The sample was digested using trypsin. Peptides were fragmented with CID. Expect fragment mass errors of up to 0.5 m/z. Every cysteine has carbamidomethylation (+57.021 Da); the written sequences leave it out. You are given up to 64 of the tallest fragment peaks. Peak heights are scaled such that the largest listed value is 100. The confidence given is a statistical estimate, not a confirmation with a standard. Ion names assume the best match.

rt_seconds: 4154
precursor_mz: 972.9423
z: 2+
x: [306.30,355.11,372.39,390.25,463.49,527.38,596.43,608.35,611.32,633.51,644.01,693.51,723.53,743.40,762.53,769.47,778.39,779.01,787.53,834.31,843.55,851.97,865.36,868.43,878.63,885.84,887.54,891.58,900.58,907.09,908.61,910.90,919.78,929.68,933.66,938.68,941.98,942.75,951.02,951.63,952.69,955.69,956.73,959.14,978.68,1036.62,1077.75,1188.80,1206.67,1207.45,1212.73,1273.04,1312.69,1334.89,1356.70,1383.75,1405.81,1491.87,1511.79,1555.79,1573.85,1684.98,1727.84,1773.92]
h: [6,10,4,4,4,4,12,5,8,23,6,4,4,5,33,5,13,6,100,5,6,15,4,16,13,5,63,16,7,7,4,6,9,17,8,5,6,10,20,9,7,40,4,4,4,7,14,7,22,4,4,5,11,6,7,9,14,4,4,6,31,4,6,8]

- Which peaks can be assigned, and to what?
  633.51 (y6) | 762.53 (y7 +E) | 891.58 (y8 +E) | 978.68 (y9 +S) | 1077.75 (y10 +V) | 1206.67 (y11 +E) | 1334.89 (y12 +Q) | 1405.81 (y13 +A) | 1573.85 (y15 +PA) | 787.53 (y15^2) | 851.97 (y16^2 +E) | 1773.92 (y17 +A) | 887.54 (y17^2) | 372.39 (b3 +[Carbamyl]-QAE) | 611.32 (b6 +PAA) | 868.43 (b8 +QE) | 1312.69 (b12) | 1383.75 (b13 +A) | 1511.79 (b14 +Q) | 1727.84 (b16 +SE) | 1188.80 (y11-H2O) | 1555.79 (y15-H2O) | 1684.98 (y16-H2O) | 878.63 (y17-H2O^2) | 1036.62 (b10-H2O)

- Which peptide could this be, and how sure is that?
  [Carbamyl]-QAEPAAQEVSEEAQSEAK - 0.85

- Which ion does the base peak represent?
  m/z 787.53, ion y15^2, the last 15 residues (PAAQEVSEEAQSEAK), charge 2+.

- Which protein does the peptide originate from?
  Dihydrolipoyllysine-residue succinyltransferase component of 2-oxoglutarate dehydrogenase complex (odhB, P16263), residues 102 to 119.